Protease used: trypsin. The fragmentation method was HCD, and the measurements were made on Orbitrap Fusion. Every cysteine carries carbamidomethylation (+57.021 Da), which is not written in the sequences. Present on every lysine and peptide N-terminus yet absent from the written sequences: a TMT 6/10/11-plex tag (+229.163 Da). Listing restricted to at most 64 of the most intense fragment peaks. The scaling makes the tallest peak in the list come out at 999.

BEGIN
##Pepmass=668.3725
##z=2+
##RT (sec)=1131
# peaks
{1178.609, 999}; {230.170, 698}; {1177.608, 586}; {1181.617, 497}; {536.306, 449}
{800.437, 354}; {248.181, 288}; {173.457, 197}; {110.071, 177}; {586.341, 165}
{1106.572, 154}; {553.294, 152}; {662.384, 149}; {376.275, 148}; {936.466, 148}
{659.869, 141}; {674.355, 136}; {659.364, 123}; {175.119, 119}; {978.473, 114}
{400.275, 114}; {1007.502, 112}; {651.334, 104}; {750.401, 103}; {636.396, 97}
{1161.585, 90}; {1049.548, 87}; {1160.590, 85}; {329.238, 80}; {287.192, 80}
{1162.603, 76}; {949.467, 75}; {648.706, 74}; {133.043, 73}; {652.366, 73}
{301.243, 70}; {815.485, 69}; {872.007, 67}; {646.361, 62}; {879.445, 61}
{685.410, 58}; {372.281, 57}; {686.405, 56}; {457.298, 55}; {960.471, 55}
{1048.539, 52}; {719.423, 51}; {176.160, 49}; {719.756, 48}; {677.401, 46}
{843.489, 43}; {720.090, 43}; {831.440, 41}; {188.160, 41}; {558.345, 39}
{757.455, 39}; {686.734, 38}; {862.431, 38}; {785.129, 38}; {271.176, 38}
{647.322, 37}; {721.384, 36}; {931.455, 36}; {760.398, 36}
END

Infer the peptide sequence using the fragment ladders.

At charge 2+, a precursor m/z of 668.3725 gives a neutral mass of 1334.730 Da.

From the C-terminus, the y series, with water plus one proton (19.018) as its origin:
y1 376.275: +357.257 = K(+229.16)
y2 536.306: +160.031 = C(+57.02)
y3 651.334: +115.028 = D
y4 750.401: +99.067 = V
y5 879.445: +129.044 = E
y6 936.466: +57.021 = G
y7 1049.548: +113.082 = L/I
Last y ion to whole peptide (MH+): 286.19 = G with the terminal +229.16

b-ion series, N-terminus onward, starting at 1.007 (a proton):
b1 287.192: +286.185 = G with the terminal +229.16
b2 400.275: +113.083 = L/I
b3 457.298: +57.023 = G
b4 586.341: +129.043 = E
b5 685.410: +99.069 = V
b6 800.437: +115.027 = D
b7 960.471: +160.034 = C(+57.02)
What remains between the final b ion and the whole peptide (MH+, less water)? 357.26 = K(+229.16)

Record: peptide GLGEVDCK, matched; mass 1334.727 Da, calculated. Note that the steps do not separate L from I.

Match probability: 0.99
Identified fragments: 133.043 (Imm-C(cam)), 230.170 (tag ion), 287.192 (b1), 372.281 (a2), 376.275 (y1), 400.275 (b2), 457.298 (b3), 536.306 (y2), 558.345 (a4), 586.341 (b4), 651.334 (y3), 659.364 (prec-H2O^2), 659.869 (prec-H2O^2 M+1), 685.410 (b5), 750.401 (y4), 800.437 (b6), 879.445 (y5), 936.466 (y6), 960.471 (b7), 1049.548 (y7)